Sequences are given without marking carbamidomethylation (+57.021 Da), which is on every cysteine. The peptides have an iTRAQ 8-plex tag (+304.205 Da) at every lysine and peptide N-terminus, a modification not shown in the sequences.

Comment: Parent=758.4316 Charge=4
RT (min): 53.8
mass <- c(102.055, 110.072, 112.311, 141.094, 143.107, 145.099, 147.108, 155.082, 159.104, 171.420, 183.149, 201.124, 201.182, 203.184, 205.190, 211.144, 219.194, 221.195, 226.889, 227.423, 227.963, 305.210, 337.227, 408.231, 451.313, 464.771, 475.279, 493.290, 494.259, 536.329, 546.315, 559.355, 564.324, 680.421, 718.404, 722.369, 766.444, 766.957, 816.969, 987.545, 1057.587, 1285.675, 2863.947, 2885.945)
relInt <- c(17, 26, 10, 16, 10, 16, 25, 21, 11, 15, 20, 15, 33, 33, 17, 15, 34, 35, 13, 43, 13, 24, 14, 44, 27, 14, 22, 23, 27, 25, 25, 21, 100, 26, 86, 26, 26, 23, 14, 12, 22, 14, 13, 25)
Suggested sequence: STAPGPLELDLTGDLESFKK
Conf.: very strong
Modifications: only the fixed ones; Formula: C115[13C]21H224N31[15N]3O42; Monoisotopic mass: 3029.7053 Da; Mass error: -2.6 ppm; Share of listed intensity explained: 47%; Bond coverage: 10 of 19; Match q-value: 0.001; Source protein: Rho GDP-dissociation inhibitor 1 (ARHGDIA, A0A452FK82); Protein's organism: Capra hircus; Precursor neutral mass: 3029.697 Da; Residues the ladder does not order: S1-T2, P4-G5, P6-E8, L9-D10, G13-D14, L15-E16, S17-K19
Labelled peaks:
m/z 451.313: y1
m/z 559.355: y4^2
m/z 680.421: y6^2
m/z 766.444: y8^2
m/z 816.969: y9^2
m/z 987.545: y12^2
m/z 493.290: b2
m/z 564.324: b3
m/z 718.404: b5
m/z 1057.587: b8
m/z 1285.675: b10
m/z 475.279: b2-H2O
m/z 546.315: b3-H2O
m/z 536.329: a3
m/z 494.259: internal PGPLE
m/z 102.055: immonium E
m/z 305.210: tag ion

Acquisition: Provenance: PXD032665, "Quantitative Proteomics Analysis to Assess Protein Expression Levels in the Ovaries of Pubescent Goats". Taxon: Capra hircus. Digest: trypsin. The instrument in this experiment was Q Exactive HF.